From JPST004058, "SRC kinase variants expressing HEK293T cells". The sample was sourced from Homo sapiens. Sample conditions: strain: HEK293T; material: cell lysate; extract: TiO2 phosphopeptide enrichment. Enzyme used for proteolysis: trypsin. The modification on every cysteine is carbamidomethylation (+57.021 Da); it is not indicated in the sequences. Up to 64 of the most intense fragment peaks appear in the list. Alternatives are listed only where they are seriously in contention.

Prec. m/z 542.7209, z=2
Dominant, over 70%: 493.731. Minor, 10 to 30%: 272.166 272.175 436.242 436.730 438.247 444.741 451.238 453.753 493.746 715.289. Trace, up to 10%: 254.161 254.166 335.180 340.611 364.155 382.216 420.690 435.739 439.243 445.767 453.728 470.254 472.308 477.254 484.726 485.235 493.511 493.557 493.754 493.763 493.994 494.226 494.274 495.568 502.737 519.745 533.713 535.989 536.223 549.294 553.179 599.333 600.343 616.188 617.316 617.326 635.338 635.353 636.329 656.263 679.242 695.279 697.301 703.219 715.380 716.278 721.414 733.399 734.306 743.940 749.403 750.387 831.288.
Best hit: RPQS[+79.9663]PS[+79.9663]PR (98%)
Formula: C38H67N15O18P2; Calculated monoisotopic mass: 1083.4264 Da; Error: +0.8 ppm; Explained intensity: 38%; Cleavages seen: 4 of 7; Source protein: Protein SCAF11 (SCAF11, Q99590); Organism: Homo sapiens; Residues whose order the peaks leave open: R1-P2, P5-S6, P7-R8
Explained peaks:
b2: 254.161
y2: 272.175
b3: 382.216
y4-H3PO4: 438.247
b4-H3PO4: 451.238
p-H3PO4(2+): 493.731
p-H2O(2+): 533.713
y4: 536.223
y5: 703.219
b6-H3PO4: 715.289
y6: 831.288